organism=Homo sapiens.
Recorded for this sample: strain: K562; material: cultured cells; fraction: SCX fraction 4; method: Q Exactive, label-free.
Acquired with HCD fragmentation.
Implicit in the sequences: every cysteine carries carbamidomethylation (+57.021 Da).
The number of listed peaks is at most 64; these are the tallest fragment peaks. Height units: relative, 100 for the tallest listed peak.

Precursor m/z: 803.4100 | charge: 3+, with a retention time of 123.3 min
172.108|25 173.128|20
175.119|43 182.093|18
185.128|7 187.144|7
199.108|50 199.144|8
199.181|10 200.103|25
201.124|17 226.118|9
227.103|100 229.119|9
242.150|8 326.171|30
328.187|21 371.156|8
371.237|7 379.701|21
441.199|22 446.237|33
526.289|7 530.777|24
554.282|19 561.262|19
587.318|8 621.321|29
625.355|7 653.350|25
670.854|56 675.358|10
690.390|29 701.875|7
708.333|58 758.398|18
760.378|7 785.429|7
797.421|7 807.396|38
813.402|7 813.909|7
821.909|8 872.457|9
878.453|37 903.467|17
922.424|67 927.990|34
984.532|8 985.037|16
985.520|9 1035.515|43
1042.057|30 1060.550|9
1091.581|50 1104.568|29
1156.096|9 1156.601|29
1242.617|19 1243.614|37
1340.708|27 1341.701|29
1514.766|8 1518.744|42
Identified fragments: 227.103: b2, 1091.581: y19++, 199.108: a2, 175.119: y1, 878.453: y15++, 1243.614: y10, 326.171: b3, 653.350: b6, 441.199: b4, 328.187: VDL internal, 554.282: b5, 903.467: y7, 985.037: y17++ 13C, 675.358: y5, 1156.096: y20++, 821.909: y14++, 984.532: y17++, 526.289: a5, 625.355: a6
What it could be:
  PEVDLVIQSSPPQDVESYIHR (confident, 98%)
PTMs: none | Calculated monoisotopic mass: 2407.2020 Da | Error: +2.6 ppm | Explained intensity: 36% | Backbone bonds with an ion: 11 of 20 | Source protein: ATP-dependent RNA helicase DDX50 (DDX50, Q9BQ39) | Species: Homo sapiens | Neutral mass: 2407.208 Da | Residues whose order the peaks leave open: Q8-P11, P12-D14, V15-E16, S17-H20
Probably co-isolated: QAPQTIHLPSGEILDVFDAAER, 3+, precursor 803.08. Ions: 200.103: b2, 446.237: y4, 561.262: y5, 708.333: y6, 807.396: y7, 922.424: y8, 1035.515: y9, 1518.744: y14